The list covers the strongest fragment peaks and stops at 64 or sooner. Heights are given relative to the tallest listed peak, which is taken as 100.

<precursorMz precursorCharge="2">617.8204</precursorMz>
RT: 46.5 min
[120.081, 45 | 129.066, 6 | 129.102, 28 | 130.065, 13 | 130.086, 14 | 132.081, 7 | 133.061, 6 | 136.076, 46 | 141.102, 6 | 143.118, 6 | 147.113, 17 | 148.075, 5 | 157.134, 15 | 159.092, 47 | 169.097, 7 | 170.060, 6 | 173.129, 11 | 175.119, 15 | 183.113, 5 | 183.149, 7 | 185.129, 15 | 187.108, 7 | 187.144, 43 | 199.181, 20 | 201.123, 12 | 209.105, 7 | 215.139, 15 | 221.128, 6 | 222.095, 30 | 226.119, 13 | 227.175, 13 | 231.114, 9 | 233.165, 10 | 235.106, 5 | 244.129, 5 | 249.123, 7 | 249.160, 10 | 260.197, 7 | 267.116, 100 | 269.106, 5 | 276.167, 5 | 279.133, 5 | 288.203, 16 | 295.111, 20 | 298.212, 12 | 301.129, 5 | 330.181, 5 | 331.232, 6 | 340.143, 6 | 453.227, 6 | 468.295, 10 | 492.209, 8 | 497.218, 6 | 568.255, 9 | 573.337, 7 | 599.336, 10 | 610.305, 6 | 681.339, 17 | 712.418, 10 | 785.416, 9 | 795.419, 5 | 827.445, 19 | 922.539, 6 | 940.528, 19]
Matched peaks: 147.113: y1 +K, 260.197: y2 +L, 331.232: y3 +A, 468.295: y4 +H, 599.336: y5 +M, 712.418: y6 +I, 827.445: y7 +D, 940.528: y8 +L, 295.111: b2 +MY, 129.102: y1-H2O, 130.086: y1-NH3, 267.116: a2, 340.143: internal MHA, 453.227: internal IMHA, 497.218: internal DIMH, 136.076: imm(Y)
Peptide matches:
1. MYLDIMHALK, probability 99%
PTMs: none
Calculated mass: 1233.6250 Da
Precursor error: +1.0 ppm
Share of listed intensity explained: 37%
Backbone bonds with an ion: 8 of 9
Source protein: Enoyl-CoA delta isomerase 3, peroxisomal (Eci3, Q78JN3)
Termini: one end was not made by the enzyme
Order not fixed by the main ion series: M1-Y2

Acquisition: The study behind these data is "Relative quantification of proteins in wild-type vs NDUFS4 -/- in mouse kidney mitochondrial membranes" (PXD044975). Origin (species): Mus musculus. The study examines how loss of complex I subunit NDUFS4, in a mouse model of Leigh syndrome, affects complex I structure, assembly and function. This dataset gives label-free relative quantification of proteins in kidney mitochondrial membranes from wild-type and ndufs4 knockout littermates, with repeated injections of one sample per genotype. Experimental condition: material: kidney mitochondrial membranes; genotype: wild type; health: healthy; time: age 4-5 weeks. Digestion of the proteins employed trypsin. MS2 spectra: HCD, acquired on Q Exactive HF.